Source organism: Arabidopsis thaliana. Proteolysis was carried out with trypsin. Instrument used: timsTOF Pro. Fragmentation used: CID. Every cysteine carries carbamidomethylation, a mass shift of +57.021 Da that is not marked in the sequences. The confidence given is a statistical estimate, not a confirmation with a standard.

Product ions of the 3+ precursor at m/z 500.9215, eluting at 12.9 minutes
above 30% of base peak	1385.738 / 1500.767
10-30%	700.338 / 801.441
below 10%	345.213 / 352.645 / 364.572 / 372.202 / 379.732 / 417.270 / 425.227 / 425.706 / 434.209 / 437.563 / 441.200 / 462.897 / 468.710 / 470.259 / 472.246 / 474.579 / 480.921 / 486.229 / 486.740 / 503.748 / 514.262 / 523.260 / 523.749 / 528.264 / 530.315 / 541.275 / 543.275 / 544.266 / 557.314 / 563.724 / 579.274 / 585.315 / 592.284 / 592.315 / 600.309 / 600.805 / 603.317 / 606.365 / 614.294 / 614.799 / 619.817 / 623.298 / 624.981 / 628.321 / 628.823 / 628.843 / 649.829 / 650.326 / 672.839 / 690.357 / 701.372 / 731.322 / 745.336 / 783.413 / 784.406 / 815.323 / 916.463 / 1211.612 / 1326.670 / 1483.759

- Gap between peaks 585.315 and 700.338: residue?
  Between the peaks lies a gap of 115.023, matching aspartate (D), for which the residue mass is 115.027.

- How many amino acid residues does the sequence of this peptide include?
  13 residues in total.

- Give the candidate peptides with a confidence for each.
  DIRAEDDRNAAVR
Conf.: near certain
Other possibilities: n/a

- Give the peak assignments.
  [(486.229, "b8++"), (514.262, "y9-H2O++"), (523.260, "y9++"), (530.315, "y5+"), (557.314, "a5+"), (585.315, "b5+"), (614.294, "b11++"), (614.799, "b11++ isotope"), (628.321, "y11-NH3++"), (628.823, "y11-NH3++ isotope"), (700.338, "b6+"), (783.413, "y7-H2O+"), (784.406, "y7-NH3+"), (801.441, "y7+"), (916.463, "y8+"), (1326.670, "b12+"), (1385.738, "y12+"), (1500.767, "prec+")]

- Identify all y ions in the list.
  y5, y7, y8, y9 and y12.

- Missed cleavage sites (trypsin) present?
  Number missed: 2, directly after R3 and R8.

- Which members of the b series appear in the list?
  b5, b6, b8, b11 and b12.

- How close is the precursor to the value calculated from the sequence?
  The deviation from the calculated m/z of 500.9220 is -0.9 ppm.